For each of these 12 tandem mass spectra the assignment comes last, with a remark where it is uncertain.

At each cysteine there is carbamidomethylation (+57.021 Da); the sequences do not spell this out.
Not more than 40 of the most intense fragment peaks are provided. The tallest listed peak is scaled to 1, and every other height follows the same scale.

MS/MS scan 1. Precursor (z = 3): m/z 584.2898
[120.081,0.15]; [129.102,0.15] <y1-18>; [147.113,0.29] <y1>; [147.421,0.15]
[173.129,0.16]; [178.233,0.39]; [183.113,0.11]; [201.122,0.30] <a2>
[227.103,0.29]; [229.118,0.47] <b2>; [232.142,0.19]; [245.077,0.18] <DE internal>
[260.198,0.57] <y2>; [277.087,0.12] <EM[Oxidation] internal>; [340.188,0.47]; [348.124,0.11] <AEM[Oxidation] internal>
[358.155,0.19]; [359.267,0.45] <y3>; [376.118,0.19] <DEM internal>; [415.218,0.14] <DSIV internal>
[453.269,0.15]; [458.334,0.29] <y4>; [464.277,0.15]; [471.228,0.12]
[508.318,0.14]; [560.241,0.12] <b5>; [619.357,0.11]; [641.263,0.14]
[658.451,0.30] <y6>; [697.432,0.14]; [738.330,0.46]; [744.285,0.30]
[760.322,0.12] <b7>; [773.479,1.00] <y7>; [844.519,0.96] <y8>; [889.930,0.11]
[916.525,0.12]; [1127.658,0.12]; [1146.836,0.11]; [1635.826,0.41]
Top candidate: LDEMAAEM[Oxidation]ADSIVVLK
Confidence: secure
Error: -3.0 ppm
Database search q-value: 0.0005

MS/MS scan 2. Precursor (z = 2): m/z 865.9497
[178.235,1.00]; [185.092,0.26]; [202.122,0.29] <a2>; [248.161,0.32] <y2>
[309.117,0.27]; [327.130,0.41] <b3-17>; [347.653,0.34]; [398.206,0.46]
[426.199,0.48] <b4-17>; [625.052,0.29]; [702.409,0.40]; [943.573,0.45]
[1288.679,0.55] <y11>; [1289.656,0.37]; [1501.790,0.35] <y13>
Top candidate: QTNVDTELQLQNVTK
Confidence: probable
Error: +0.1 ppm
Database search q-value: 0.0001

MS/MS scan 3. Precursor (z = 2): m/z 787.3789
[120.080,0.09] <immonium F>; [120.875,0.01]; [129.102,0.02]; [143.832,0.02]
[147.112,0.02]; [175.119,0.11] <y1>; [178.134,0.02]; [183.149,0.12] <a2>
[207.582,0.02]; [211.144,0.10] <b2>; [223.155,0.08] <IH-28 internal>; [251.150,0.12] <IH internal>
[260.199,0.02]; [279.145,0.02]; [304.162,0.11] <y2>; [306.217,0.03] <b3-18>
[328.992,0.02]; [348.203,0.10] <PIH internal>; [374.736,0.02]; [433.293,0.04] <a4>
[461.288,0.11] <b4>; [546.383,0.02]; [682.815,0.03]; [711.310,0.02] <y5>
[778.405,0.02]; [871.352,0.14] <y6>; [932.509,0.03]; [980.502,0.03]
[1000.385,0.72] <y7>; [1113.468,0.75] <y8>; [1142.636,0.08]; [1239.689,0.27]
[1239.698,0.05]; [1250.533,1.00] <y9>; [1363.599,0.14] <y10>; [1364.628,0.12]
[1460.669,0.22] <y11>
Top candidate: LPIHIECFMEER
Confidence: secure
Error: +0.2 ppm
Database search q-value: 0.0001

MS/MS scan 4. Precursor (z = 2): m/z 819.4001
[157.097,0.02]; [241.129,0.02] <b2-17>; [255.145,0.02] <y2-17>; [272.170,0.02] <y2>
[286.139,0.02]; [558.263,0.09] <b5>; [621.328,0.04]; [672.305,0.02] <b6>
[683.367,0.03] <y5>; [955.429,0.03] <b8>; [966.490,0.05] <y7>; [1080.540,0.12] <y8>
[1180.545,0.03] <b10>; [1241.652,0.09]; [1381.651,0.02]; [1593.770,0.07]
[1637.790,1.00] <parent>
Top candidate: TRGQDNPWPQWPR
Confidence: probable
Error: -0.1 ppm
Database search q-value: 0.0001

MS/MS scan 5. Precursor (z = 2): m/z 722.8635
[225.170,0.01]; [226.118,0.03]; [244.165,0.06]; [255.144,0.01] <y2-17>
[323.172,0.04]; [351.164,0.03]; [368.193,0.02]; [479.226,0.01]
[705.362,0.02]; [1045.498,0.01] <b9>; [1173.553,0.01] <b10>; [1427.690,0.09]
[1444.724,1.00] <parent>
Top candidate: RLFGPEESEQPR
Confidence: uncertain

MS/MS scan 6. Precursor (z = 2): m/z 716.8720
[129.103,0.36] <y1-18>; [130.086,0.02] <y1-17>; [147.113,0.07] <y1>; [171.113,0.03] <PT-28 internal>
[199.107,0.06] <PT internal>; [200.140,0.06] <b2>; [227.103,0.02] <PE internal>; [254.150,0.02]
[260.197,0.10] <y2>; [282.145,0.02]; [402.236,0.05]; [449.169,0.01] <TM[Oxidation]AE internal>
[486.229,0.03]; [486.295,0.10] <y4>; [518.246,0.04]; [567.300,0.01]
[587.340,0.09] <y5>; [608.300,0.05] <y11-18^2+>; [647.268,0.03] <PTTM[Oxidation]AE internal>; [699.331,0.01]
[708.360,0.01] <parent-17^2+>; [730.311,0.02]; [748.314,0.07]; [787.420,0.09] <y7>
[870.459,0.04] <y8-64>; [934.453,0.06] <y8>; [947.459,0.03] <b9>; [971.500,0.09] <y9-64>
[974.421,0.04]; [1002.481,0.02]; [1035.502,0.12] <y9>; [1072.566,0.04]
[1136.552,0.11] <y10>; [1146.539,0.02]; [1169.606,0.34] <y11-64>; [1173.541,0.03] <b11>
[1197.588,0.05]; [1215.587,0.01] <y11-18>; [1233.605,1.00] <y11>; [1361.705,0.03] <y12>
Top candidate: AKPTTM[Oxidation]AETPELK
Confidence: secure
Error: +1.1 ppm
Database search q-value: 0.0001

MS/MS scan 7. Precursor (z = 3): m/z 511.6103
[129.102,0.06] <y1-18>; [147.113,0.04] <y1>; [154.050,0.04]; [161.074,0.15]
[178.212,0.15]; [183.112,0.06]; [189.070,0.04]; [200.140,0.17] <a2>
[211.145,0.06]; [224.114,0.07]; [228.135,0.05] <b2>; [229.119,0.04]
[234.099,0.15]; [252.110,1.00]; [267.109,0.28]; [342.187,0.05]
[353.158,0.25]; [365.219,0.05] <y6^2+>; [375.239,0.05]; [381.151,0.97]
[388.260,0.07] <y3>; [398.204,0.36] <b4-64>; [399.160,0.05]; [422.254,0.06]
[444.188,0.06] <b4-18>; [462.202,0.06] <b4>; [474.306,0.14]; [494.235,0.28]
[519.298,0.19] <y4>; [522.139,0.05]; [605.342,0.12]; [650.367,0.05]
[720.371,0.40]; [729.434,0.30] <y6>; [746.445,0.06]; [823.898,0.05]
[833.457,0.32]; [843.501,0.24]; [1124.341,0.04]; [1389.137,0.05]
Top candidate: NLSM[Oxidation]ITQPLMLQK
Confidence: probable
Error: -0.7 ppm
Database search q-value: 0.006

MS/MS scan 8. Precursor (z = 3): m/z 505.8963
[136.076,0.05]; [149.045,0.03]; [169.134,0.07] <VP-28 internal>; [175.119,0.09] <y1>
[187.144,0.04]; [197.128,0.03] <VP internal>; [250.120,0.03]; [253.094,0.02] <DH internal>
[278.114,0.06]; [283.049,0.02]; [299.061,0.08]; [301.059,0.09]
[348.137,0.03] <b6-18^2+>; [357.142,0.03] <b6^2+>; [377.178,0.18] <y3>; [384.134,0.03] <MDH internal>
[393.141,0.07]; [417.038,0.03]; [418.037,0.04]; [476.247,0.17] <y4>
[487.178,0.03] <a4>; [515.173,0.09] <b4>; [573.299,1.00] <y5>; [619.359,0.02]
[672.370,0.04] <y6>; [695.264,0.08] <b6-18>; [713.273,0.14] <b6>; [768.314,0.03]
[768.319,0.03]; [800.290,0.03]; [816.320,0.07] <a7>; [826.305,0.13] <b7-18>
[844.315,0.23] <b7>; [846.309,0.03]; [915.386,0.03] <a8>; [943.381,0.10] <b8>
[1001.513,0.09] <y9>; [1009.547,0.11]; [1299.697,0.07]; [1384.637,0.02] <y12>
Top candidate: MMDHPTMVPVSDR
Confidence: secure
Error: -0.6 ppm
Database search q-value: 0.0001

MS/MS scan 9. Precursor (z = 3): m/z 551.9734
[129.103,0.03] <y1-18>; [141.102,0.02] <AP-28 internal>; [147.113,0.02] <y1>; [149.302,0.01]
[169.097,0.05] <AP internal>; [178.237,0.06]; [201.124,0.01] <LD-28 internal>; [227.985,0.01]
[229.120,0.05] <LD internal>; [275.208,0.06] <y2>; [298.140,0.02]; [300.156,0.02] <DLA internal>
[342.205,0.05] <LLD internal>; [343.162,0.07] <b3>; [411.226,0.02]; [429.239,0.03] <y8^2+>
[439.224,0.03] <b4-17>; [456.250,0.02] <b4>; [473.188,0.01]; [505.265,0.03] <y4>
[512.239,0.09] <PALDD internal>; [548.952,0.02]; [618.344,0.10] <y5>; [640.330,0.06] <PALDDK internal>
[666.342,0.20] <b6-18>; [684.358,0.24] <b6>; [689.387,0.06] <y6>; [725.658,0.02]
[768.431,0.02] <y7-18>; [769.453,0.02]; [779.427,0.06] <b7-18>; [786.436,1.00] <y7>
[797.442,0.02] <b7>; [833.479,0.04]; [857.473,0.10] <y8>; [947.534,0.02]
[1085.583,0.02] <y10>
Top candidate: QDVLLDLAPALDDKK
Confidence: secure
Error: -0.1 ppm
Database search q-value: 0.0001

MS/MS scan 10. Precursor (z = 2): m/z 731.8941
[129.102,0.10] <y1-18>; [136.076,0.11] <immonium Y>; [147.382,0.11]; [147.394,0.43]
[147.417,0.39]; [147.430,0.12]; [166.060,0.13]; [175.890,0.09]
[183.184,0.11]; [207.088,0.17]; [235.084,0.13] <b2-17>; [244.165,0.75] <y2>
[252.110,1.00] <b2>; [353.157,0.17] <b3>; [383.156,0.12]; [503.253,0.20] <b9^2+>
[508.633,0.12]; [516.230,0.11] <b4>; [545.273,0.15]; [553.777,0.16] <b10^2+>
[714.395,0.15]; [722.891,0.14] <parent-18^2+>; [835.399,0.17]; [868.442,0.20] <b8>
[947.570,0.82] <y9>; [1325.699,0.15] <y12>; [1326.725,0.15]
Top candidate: HNTYPVGVHTLPK
Confidence: secure
Error: +0.5 ppm
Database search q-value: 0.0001

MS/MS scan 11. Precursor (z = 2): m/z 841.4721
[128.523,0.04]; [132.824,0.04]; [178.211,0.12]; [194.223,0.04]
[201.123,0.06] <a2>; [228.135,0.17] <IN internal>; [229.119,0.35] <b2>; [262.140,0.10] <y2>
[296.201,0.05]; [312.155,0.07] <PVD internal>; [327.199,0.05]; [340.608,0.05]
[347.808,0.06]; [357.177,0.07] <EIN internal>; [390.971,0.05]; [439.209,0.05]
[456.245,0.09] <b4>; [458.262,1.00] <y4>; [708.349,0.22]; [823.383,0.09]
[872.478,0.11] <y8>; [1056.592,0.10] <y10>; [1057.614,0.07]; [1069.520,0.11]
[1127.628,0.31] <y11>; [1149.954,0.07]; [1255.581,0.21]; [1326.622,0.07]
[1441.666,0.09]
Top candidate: VEINVAAISEVVPVDK
Confidence: probable
Error: -0.1 ppm
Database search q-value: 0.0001

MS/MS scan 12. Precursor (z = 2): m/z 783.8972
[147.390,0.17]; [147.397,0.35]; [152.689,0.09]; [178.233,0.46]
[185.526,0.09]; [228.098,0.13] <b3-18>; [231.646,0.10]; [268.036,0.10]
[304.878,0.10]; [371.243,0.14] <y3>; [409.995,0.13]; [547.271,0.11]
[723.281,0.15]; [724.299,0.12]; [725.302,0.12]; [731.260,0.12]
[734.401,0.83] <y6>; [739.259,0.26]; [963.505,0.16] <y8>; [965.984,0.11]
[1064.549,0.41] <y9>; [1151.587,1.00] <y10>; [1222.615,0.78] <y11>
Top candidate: ASSVASTTQPHEVPR
Confidence: probable
Error: +0.0 ppm
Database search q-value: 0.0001

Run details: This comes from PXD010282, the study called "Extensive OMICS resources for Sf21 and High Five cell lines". The study covers Spodoptera frugiperda and Trichoplusia ni. Proteolysis was carried out with trypsin. Note that fragments of known charge are reported as if singly charged.